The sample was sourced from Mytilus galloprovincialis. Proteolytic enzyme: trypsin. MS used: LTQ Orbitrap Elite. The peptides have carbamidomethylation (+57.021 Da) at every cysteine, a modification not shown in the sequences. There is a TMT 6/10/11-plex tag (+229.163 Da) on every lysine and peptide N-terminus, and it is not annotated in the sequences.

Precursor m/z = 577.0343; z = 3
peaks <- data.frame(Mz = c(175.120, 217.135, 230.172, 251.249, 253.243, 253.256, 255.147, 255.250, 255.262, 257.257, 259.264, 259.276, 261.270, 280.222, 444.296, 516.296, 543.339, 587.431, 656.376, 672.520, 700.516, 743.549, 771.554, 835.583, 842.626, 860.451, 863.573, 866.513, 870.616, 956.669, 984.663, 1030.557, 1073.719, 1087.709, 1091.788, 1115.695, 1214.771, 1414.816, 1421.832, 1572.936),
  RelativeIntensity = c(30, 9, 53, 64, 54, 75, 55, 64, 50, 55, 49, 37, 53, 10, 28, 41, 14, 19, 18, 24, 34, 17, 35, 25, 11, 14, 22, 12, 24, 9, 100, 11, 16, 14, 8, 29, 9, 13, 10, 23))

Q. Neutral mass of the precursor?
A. 1728.081 Da. Working: subtract the proton mass 1.00728 from the m/z, then multiply by 3.

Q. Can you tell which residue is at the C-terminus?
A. Residue: arginine (R).

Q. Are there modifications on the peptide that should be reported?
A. None to report.

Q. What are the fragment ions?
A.
175.120 → y1
230.172 → whole tag
444.296 → y4
656.376 → y6
672.520 → a2
700.516 → b2
835.583 → a3
863.573 → b3
866.513 → y8
1073.719 → b5

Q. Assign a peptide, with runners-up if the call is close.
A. LKYPLPDGVLR
Confidence: very strong
Further peaks fit a co-eluting peptide: KLAVNMVPFPR, charge 3, m/z 577.36; its peaks: y4 516.296, b3 771.554, y7 860.451, b5 984.663, y9 1030.557, b7 1214.771